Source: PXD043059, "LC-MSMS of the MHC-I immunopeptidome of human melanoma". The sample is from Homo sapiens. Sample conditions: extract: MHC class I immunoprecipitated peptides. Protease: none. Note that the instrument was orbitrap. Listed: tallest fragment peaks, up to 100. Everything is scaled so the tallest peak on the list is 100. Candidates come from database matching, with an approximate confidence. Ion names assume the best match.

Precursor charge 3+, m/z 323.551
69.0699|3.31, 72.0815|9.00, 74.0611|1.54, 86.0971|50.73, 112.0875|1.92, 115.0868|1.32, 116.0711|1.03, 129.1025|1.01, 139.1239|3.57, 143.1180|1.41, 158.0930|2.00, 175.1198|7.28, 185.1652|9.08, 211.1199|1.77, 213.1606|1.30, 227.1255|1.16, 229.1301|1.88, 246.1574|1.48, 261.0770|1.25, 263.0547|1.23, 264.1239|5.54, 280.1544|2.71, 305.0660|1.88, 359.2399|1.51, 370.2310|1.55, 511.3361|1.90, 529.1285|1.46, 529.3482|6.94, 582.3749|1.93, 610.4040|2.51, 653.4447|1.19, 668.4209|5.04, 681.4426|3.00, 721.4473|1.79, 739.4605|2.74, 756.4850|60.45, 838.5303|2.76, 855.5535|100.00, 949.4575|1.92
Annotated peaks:
- imm(V), 72.0815
- imm(L/I), 86.0971
- imm(R-NH3), 112.0875
- y1-NH3, 158.0930
- y1, 175.1198
- a2, 185.1652
- b2, 213.1606
- y2-NH3, 229.1301
- y2, 246.1574
- y3, 359.2399
- y7-NH3++, 370.2310
- y5, 529.3482
- b6, 610.4040
- y6-NH3, 668.4209
- y7-NH3, 739.4605
- y7, 756.4850
- y8-NH3, 838.5303
- y8, 855.5535
Best match: IVARGLIAR (very high, 99%)
Calculated monoisotopic mass: 967.6291 Da
Explained intensity: 86%
Organism: Homo sapiens
Precursor neutral mass: 967.631 Da